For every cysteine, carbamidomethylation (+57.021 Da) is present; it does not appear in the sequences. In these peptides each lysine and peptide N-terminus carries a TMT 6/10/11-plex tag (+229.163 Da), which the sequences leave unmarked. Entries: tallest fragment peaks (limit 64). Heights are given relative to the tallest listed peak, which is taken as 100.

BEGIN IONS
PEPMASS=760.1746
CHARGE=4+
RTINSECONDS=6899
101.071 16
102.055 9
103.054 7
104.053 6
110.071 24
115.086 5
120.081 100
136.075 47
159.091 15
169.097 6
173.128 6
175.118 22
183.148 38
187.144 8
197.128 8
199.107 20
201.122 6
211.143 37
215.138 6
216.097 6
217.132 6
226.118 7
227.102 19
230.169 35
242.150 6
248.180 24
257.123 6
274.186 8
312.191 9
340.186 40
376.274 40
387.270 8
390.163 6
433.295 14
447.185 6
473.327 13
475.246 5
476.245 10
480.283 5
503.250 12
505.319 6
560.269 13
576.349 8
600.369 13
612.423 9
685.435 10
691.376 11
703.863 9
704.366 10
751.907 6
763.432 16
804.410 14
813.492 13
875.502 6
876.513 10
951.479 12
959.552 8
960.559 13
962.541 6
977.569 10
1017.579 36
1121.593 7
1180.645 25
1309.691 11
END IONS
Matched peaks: y1 +K 376.27, y2 +E 505.32, y3 +A 576.35, y4 +D 691.38, y6 +AL 875.50, y7 +S 962.54, b3 +LWA 600.37, b4 +Y 763.43, b5 +L 876.51, b6 +T 977.57, b6-H2O 959.55, Q immonium 101.07, E immonium 102.06, M immonium 104.05, Y immonium 136.08, W immonium 159.09, cleaved tag 230.17
Proposed peptide: LWAYLTIQQLLEQM(+15.99)VSALDAEK
Confidence in the match: strong
PTMs: oxidation on M14
Formula: C133[13C]8H227N29[15N]2O40S
Calculated mass: 3036.6611 Da
Share of listed intensity explained: 27%
Bond coverage: 10 of 21
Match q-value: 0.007
From protein: Inter-alpha-trypsin inhibitor heavy chain H4 (ITIH4, Q3T052)
Organism: Bos taurus

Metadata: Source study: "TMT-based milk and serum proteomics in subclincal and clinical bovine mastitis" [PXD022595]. Biological source: Bos taurus. Experimental condition: material: serum. Proteolytic enzyme: trypsin. Mass spectrometer used: Q Exactive.